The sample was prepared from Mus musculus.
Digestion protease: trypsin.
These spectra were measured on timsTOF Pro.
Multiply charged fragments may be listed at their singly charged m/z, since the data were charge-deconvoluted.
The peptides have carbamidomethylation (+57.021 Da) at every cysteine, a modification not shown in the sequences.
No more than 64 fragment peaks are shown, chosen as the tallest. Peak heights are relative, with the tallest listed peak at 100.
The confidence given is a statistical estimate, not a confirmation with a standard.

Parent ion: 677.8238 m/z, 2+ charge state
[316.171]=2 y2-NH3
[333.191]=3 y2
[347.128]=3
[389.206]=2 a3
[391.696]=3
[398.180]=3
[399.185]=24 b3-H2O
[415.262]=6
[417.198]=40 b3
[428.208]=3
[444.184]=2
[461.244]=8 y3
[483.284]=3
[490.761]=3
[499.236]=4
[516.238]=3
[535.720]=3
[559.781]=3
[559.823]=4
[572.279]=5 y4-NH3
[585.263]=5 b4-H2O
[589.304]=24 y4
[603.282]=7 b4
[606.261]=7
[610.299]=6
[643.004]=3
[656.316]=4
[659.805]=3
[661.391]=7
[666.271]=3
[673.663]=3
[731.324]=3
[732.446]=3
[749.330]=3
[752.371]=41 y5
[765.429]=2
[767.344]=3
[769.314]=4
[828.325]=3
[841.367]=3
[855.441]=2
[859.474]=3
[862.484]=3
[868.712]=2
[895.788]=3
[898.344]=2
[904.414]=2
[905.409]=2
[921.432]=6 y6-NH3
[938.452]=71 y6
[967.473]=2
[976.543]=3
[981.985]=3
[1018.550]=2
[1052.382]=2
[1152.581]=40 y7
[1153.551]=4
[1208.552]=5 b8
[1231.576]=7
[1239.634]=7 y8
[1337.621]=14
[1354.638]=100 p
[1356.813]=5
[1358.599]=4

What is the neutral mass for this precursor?
1353.633 Da, which is the difference m/z − 1.00728 multiplied by 2.

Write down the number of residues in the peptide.
9 amino acid residues.

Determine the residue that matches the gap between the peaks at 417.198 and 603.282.
Between the peaks lies a gap of 186.084, matching tryptophan (W), for which the residue mass is 186.079.

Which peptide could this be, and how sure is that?
  DSK[hydroxyisobutyryl]WYQQWK	high

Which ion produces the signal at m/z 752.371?
The peak at m/z 752.371 is assigned to y5, which represents the last 5 residues (YQQWK), charge 1+.